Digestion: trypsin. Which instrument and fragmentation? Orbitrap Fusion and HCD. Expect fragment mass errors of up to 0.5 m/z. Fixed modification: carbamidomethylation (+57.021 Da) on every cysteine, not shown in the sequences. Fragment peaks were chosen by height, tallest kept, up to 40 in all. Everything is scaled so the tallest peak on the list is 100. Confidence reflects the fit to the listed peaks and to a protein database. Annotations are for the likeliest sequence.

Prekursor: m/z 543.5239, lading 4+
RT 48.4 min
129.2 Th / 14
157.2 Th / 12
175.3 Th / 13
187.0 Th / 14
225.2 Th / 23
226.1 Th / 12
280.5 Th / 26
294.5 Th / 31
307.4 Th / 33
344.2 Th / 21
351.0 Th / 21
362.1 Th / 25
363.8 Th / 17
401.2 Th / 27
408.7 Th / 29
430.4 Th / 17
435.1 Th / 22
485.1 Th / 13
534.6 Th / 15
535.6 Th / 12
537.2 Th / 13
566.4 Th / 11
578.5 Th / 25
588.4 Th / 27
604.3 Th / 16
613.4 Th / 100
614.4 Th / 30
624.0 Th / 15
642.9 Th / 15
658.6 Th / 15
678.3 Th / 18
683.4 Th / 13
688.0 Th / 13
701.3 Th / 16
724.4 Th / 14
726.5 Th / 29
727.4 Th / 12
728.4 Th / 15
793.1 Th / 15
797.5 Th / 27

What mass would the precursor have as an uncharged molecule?
The calculation (m/z − 1.00728) × 4 returns 2170.066 Da.

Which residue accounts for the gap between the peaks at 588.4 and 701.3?
Observed difference: 112.9. Matching residue: leucine or isoleucine (L/I). Residue mass: 113.1.

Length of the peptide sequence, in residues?
Its length is 19 residues.

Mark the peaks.
y5 (613.4); y5^2 (307.4); b5^2 (294.5); y5 isotope (614.4); y6 (726.5); b7^2 (408.7); y7 (797.5); y3 (401.2); b5 (588.4); b3 (362.1); y10^2 (578.5); b2 (225.2); b3-H2O (344.2); y12^2 (678.3); y6^2 (363.8); b6 (701.3); y11^2 (642.9); b11^2 (624.0); b12^2 (688.0); y1 (175.3); y6 isotope (727.4); b10^2 (566.4)

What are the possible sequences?
SHHPELDAEDDKALPDLIR
Confidence: 0.99
Not ruled out: none

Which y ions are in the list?
y1, y3, y5, y6, y7, y10, y11 and y12.

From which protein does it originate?
Uncharacterized protein (KEC54_15680, A0AAX3W957), residues 23 to 41.

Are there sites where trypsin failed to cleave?
Cleavage did not occur after K12; the total is 1.

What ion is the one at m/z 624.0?
It is b11^2 at m/z 624.0: the first 11 residues (SHHPELDAEDD), charge 2+.